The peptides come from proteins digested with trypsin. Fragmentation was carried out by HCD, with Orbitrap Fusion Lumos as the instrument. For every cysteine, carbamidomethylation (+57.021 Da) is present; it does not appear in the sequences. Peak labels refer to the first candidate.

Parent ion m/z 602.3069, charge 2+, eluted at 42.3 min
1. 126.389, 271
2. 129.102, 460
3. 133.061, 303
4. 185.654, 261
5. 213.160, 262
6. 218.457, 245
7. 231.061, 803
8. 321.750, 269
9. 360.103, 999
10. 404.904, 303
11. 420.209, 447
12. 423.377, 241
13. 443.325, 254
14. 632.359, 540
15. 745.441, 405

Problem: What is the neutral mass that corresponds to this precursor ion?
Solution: From (m/z − 1.00728) × 2 we get 1202.599 Da.

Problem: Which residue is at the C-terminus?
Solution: Aspartate, D.

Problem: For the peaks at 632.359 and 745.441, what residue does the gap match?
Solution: Here the gap is 113.082, a match for leucine or isoleucine (L/I) with its residue mass of 113.084.

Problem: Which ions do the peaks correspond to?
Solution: y(4) = 420.209, y(6) +VL = 632.359, y(7) +I = 745.441, b(2) +DD = 231.061, b(3) +E = 360.103, internal VI = 213.160

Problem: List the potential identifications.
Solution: DDEVIVLTGKD (firm)

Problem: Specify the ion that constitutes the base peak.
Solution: The peak at m/z 360.103 is the ion b(3), which here means the first 3 residues (DDE), charge 1+.

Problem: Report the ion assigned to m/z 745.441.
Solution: m/z 745.441 = y(7); the last 7 residues (IVLTGKD), charge 1+.

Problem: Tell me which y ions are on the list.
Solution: y4, y6 and y7.

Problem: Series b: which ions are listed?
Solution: b2 and b3.